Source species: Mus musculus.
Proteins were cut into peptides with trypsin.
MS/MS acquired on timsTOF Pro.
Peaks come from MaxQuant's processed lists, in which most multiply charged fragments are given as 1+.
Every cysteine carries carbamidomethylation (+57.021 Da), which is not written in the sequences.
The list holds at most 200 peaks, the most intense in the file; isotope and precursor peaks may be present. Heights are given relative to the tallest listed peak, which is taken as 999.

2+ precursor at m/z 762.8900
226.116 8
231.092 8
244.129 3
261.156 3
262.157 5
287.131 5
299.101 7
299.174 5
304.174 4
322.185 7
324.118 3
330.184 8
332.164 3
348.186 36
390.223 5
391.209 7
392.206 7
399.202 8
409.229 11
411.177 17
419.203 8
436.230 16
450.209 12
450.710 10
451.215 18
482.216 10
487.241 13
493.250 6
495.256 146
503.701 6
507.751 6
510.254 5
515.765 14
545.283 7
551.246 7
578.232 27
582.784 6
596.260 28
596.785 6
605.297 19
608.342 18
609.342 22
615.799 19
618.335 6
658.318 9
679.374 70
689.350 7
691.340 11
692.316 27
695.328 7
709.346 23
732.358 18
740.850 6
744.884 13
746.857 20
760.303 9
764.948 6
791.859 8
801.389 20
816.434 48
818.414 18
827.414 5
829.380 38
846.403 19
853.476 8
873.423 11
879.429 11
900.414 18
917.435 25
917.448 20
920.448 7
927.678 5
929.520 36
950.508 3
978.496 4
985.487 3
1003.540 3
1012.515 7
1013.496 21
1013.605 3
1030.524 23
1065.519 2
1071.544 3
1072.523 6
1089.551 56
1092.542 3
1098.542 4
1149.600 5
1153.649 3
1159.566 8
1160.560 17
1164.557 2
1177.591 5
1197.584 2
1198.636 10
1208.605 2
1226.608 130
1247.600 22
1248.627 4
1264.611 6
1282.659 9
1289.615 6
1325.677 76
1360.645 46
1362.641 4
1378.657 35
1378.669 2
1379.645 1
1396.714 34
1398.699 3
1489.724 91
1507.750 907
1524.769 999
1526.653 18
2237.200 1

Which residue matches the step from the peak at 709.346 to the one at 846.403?
Between the peaks lies a gap of 137.057, matching histidine (H), for which the residue mass is 137.059.

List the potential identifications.
QAVHCIHAIFSNK (0.99)

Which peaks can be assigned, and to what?
y2-NH3 (244.129), y2 (261.156), b3 (299.174), internal IHA (322.185), y3 (348.186), b4-NH3 (419.203), b4 (436.230), internal CIHA (482.216), y4 (495.256), b9^2 (515.765), y9^2 (545.283), b5 (596.260), y10-NH3^2 (605.297), y5 (608.342), y6 (679.374), b6-H2O (691.340), b6-NH3 (692.316), b6 (709.346), y7 (816.434), b7-NH3 (829.380), b7 (846.403), b8-NH3 (900.414), b8 (917.435), y8 (929.520), b9-H2O (1012.515), b9-NH3 (1013.496), b9 (1030.524), y9-H2O (1071.544), y9-NH3 (1072.523), y9 (1089.551), a10 (1149.600), b10-NH3 (1160.560), b10 (1177.591), y10-H2O (1208.605), y10 (1226.608), b11-NH3 (1247.600), y11 (1325.677), b12-H2O (1360.645), b12 (1378.657), y12 (1396.714), prec (1524.769)